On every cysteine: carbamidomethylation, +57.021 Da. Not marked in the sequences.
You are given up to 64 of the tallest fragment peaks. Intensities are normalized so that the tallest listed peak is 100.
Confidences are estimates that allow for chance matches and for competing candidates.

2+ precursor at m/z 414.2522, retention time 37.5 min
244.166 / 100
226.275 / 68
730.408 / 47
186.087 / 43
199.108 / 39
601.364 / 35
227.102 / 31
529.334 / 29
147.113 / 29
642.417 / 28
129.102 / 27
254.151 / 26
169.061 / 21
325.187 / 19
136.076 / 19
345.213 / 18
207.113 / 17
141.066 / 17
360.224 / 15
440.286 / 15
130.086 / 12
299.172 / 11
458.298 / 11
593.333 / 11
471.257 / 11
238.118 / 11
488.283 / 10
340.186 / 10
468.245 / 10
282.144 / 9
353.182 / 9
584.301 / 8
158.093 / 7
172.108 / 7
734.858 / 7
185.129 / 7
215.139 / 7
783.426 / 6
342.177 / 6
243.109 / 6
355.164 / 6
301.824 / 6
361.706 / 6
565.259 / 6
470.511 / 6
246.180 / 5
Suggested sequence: ANLALTPK
Confidence: 0.99
Modifications: none
Molecular formula: C37H66N10O11
Calculated monoisotopic mass: 826.4913 Da
Error: -1.7 ppm
Backbone bonds with an ion: 6 of 7
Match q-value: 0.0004
Neutral mass: 826.490 Da
Ions assigned: y1 (147.113), y2 (244.166), y3 (345.213), y4 (458.298), y5 (529.334), y6 (642.417), b2 (186.087), b3 (299.172), y1-H2O (129.102), y1-NH3 (130.086), y4-H2O (440.286), b2-NH3 (169.061), b3-NH3 (282.144), b4-NH3 (353.182), a2 (158.093), internal-LA (185.129), internal-TP (199.108), internal-LT (215.139)

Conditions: Species in the dataset: Synechocystis sp. PCC 6803 and Chlamydomonas reinhardtii. Sample conditions: extract: co-immunoprecipitation eluate, in-gel trypsin digest. Enzyme: trypsin. The fragments were produced by HCD.